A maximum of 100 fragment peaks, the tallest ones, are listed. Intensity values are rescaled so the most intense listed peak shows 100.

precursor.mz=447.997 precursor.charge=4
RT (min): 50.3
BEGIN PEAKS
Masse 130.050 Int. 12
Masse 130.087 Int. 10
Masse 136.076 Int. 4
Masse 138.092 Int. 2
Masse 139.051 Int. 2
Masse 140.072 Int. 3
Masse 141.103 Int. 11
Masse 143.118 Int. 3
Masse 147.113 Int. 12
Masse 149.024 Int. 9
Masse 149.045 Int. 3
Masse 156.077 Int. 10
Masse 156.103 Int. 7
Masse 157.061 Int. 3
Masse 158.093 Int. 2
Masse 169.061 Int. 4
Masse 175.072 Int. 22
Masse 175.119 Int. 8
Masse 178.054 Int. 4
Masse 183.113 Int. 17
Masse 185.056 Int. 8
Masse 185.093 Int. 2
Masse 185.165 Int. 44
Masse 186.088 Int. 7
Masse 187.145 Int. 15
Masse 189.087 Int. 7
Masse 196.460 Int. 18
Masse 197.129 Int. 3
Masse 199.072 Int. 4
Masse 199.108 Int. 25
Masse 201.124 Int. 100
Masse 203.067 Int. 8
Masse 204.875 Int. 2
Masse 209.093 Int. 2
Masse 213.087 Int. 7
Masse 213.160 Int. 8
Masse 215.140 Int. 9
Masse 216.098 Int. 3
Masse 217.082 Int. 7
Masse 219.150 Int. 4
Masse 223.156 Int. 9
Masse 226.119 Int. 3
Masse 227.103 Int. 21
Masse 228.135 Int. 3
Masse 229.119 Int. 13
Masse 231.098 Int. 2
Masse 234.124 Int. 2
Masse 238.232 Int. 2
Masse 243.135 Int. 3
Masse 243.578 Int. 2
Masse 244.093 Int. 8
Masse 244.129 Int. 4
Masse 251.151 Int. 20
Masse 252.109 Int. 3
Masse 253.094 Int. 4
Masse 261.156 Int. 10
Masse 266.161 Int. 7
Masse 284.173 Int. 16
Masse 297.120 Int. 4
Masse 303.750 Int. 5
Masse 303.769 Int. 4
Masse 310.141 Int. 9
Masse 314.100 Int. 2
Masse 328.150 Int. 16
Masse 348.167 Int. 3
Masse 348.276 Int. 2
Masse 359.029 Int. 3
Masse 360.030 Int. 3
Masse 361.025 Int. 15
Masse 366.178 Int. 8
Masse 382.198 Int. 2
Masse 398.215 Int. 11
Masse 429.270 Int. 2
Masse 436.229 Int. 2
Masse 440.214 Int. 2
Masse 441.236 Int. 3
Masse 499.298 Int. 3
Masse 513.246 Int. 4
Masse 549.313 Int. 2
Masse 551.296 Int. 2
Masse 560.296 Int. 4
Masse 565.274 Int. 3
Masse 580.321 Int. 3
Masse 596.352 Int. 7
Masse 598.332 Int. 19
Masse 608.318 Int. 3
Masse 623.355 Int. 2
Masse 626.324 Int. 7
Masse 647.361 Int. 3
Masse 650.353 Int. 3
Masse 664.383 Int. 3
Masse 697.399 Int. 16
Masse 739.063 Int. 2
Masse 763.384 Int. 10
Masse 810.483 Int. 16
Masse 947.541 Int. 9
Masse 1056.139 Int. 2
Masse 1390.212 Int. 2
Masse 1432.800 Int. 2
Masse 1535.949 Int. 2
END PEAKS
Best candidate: VLDSEGQLHLVGSGLHK
Probability: 0.99
Elemental formula: C78H129N23O25
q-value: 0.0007
Protein: EMILIN-1 (EMILIN1, A0A9L0SFM0)
Protein's organism: Equus caballus
Precursor neutral mass: 1787.959 Da
Order not shown by the fragments: V1-L2, D3-E5, G6-L8, G12-L15
Fragment matches: {"y1-NH3": 130.09, "y1": 147.11, "a2": 185.17, "b2": 213.16, "y2-H2O": 266.16, "y2": 284.17, "y6-H2O": 580.32, "y6": 598.33, "y12^2+": 623.36, "y7": 697.40, "y8": 810.48, "y9": 947.54}
Likely interfering peptide: DLPETLNELHLDHNK (4+, m/z 447.73): b2 229.12, y2 261.16, y3 398.22, y4 513.25, y5 626.32, y6 763.38

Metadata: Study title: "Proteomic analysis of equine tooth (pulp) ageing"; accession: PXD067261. Sample: Equus caballus. Conditions of this sample: material: dental pulp of cheek tooth; extract: guanidine hydrochloride extract. Proteins were digested with trypsin. Spectrometer: Q Exactive HF.